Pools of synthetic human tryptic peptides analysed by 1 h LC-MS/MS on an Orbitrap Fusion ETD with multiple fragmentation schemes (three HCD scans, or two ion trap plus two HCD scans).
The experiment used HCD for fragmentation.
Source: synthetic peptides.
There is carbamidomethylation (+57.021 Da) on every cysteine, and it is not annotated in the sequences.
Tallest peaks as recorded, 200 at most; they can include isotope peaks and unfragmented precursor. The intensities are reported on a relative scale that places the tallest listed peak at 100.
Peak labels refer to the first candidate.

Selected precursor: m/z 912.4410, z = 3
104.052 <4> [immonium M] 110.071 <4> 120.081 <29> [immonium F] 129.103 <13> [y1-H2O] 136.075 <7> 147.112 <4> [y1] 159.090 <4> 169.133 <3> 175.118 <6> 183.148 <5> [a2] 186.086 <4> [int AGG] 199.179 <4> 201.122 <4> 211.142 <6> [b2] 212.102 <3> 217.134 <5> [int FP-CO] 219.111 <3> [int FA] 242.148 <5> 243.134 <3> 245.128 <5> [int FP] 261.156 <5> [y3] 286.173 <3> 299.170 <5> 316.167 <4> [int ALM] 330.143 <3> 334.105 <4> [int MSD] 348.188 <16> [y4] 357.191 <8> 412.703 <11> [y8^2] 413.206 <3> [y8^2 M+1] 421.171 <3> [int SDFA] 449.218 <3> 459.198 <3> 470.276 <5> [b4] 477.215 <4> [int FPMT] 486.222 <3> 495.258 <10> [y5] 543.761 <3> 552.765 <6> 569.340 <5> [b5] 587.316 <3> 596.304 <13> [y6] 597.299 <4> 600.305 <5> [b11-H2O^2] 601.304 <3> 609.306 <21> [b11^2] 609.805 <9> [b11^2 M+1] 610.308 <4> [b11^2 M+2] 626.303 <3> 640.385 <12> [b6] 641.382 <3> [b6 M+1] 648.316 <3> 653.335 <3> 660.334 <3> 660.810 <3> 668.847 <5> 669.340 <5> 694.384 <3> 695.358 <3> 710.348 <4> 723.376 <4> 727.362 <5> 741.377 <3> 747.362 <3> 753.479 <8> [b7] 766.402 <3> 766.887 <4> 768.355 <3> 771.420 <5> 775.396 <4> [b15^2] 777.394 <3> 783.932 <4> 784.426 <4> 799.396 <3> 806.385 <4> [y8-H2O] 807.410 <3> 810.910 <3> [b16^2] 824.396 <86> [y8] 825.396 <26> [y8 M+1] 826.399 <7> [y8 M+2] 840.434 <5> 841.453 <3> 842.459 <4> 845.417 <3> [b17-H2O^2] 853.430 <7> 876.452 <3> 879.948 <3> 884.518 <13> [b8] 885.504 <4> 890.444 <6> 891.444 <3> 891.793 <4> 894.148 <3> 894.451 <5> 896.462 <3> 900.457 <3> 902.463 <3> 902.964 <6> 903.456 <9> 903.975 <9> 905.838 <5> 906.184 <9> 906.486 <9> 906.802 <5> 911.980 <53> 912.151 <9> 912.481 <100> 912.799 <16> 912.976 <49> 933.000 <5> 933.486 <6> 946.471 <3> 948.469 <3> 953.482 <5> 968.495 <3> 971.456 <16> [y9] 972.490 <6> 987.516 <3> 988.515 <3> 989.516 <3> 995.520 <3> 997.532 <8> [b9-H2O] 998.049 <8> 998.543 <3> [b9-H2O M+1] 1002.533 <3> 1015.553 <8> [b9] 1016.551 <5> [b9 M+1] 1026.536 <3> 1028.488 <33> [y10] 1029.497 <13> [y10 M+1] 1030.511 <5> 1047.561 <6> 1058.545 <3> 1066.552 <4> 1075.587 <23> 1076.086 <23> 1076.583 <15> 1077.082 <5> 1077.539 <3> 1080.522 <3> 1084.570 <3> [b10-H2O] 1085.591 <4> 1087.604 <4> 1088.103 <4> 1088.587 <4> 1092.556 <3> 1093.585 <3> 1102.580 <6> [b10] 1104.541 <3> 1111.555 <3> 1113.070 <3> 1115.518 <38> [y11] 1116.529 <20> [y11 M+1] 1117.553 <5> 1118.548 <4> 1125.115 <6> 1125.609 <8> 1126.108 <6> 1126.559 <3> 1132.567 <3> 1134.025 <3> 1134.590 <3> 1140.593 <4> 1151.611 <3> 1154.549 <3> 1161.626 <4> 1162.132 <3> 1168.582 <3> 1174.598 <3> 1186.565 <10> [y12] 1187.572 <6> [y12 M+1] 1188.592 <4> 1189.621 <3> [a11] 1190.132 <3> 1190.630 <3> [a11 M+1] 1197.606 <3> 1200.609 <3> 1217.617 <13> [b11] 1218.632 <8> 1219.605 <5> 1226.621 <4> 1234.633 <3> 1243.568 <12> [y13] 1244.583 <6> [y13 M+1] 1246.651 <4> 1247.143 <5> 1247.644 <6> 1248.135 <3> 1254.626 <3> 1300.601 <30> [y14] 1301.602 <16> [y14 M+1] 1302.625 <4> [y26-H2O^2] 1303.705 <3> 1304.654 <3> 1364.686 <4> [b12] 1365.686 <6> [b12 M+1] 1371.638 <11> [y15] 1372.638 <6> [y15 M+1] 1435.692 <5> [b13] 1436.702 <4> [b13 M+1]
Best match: LPMKVALMMSDFAGGASGFPMTFSGGK (confident)
Formula: C122H191N29O34S4; Calculated mass: 2734.2991 Da; Error: +0.8 ppm; Share of listed intensity explained: 45%; Bond coverage: 22 of 26; Measured neutral mass: 2734.301 Da